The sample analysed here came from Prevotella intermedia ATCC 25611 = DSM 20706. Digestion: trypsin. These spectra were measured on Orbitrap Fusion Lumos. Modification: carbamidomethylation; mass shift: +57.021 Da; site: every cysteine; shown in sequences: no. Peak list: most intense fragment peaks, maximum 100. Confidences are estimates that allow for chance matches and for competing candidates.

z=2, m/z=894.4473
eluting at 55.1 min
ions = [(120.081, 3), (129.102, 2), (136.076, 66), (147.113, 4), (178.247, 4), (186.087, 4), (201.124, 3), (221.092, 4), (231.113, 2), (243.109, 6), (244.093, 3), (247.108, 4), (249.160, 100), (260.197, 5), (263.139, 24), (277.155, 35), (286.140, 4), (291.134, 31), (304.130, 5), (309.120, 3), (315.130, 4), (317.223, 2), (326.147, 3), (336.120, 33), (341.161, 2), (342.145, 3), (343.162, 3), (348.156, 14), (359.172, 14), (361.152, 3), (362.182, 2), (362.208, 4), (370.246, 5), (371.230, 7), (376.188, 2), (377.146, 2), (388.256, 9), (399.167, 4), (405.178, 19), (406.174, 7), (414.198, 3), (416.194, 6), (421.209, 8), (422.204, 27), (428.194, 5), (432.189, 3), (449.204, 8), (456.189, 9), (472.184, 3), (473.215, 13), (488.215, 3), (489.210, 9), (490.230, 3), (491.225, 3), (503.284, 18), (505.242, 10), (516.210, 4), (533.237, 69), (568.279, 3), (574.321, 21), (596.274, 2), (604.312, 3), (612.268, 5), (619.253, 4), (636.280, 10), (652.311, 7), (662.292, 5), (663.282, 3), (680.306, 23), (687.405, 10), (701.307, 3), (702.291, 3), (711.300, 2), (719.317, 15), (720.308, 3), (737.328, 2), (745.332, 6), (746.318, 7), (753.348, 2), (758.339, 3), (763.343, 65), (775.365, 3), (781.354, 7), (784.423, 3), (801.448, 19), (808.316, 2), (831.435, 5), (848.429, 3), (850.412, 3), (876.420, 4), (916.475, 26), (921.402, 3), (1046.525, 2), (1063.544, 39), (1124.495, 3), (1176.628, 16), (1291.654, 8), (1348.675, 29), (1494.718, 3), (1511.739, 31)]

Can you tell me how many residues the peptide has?
It has 15 residues.

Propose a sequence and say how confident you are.
YIYGDLFDNLADQLK (0.99)

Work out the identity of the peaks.
147.11 -> y1 | 260.20 -> y2 | 388.26 -> y3 | 503.28 -> y4 | 574.32 -> y5 | 687.41 -> y6 | 801.45 -> y7 | 916.48 -> y8 | 1063.54 -> y9 | 1176.63 -> y10 | 1291.65 -> y11 | 1348.68 -> y12 | 1511.74 -> y13 | 277.16 -> b2 | 612.27 -> b5 | 129.10 -> y1-18 | 370.25 -> y3-18 | 371.23 -> y3-17 | 784.42 -> y7-17 | 1046.53 -> y9-17 | 1494.72 -> y13-17 | 422.20 -> b3-18 | 249.16 -> a2 | 221.09 -> internal YG | 244.09 -> internal DQ | 286.14 -> internal GDL | 315.13 -> internal ADQ | 336.12 -> internal YGD | 343.16 -> internal DNL | 376.19 -> internal DLF | 377.15 -> internal FDN | 414.20 -> internal DNLA | 449.20 -> internal IYGD | 490.23 -> internal LFDN | 120.08 -> immonium F | 136.08 -> immonium Y

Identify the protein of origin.
EpsG family protein (CTM46_06425, A0A2D3LL91), residues 52 to 66; number of other genes with the same peptide: 3.

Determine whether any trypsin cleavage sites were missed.
No missed cleavages.

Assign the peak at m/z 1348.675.
The peak at m/z 1348.675 is y12: the last 12 residues (GDLFDNLADQLK), charge 1+.